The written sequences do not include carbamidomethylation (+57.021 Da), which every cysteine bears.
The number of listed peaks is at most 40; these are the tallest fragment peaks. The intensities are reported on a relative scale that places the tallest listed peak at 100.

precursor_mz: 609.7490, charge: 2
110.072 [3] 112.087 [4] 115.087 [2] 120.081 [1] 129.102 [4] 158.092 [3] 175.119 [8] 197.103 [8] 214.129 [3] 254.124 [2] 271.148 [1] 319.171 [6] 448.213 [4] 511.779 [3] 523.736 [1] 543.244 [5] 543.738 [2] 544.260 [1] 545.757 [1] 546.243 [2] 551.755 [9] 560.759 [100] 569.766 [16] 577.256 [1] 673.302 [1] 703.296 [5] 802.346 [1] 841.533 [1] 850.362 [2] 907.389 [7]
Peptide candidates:
- GRGFGS[+79.9663]EEGSR (confident)
Molecular formula: C45H72N17O21P | Calculated mass: 1217.4826 Da | Precursor mass error: +0.7 ppm | Matched intensity: 76% | Backbone bonds with an ion: 6 of 10 | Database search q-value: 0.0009 | Source protein: RNA-binding protein 8A (RBM8A, Q9Y5S9) | Measured neutral mass: 1217.483 Da | Order not fixed by the main ion series: G1-R2, F4-S6, G9-S10
Peak assignments:
110.072 [3] [?] 112.087 [4] [R-NH3 immonium] 115.087 [2] [?] 120.081 [1] [F immonium] 129.102 [4] [?] 158.092 [3] [y1-NH3] 175.119 [8] [y1] 197.103 [8] [b2-NH3] 214.129 [3] [b2] 254.124 [2] [b3-NH3] 271.148 [1] [b3] 319.171 [6] [y3] 448.213 [4] [y4] 511.779 [3] [?] 523.736 [1] [?] 543.244 [5] [?] 543.738 [2] [?] 544.260 [1] [b6-H3PO4] 545.757 [1] [?] 546.243 [2] [?] 551.755 [9] [?] 560.759 [100] [parent-H3PO4 2+] 569.766 [16] [?] 577.256 [1] [y5] 673.302 [1] [b7-H3PO4] 703.296 [5] [y7-H3PO4] 802.346 [1] [b8-H3PO4] 841.533 [1] [?] 850.362 [2] [y8-H3PO4] 907.389 [7] [y9-H3PO4]

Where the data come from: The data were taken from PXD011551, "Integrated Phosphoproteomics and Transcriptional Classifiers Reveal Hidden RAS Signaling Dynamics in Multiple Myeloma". In terms of species, the sample is from Homo sapiens. Experimental condition: health: multiple myeloma; strain: AMO-1; extract: phosphopeptide enrichment (Fe3+-IMAC). Protease used: trypsin. Recorded with HCD fragmentation (instrument: Q Exactive Plus).